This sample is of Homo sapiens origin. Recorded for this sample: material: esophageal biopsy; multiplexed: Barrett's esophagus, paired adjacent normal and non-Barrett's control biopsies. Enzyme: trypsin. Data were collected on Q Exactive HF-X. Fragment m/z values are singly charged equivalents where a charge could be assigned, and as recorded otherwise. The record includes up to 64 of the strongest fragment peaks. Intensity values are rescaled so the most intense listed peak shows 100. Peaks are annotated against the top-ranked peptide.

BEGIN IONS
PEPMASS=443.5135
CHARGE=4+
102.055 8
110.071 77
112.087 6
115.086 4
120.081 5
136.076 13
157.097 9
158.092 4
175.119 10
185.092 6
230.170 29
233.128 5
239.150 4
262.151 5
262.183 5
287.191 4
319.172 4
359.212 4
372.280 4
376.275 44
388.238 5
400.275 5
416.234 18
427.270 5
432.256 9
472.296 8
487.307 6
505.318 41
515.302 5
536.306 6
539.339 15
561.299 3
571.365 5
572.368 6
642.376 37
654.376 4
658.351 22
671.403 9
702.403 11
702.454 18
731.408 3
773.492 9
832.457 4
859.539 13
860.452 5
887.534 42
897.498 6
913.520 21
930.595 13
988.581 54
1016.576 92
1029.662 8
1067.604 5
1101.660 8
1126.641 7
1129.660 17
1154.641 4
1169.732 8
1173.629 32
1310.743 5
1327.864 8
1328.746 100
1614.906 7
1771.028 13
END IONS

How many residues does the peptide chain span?
Number of residues: 9.

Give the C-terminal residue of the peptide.
It is lysine (K).

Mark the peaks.
376.275 -> y1, 505.318 -> y2, 642.376 -> y3, 702.454 -> b2, 773.492 -> b3, 887.534 -> b4, 1016.576 -> b5, 1129.660 -> b6, 487.307 -> y2-18, 859.539 -> a4, 988.581 -> a5, 1101.660 -> a6, 1771.028 -> prec, 102.055 -> E immonium, 110.071 -> H immonium, 230.170 -> intact tag

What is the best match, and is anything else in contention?
(tmt)-K(tmt)DANEIHEK(tmt)
Estimated probability: 99%

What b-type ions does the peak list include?
b2, b3, b4, b5 and b6.

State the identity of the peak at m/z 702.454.
That's b2 at m/z 702.454, in other words the first 2 residues (KD), charge 1+.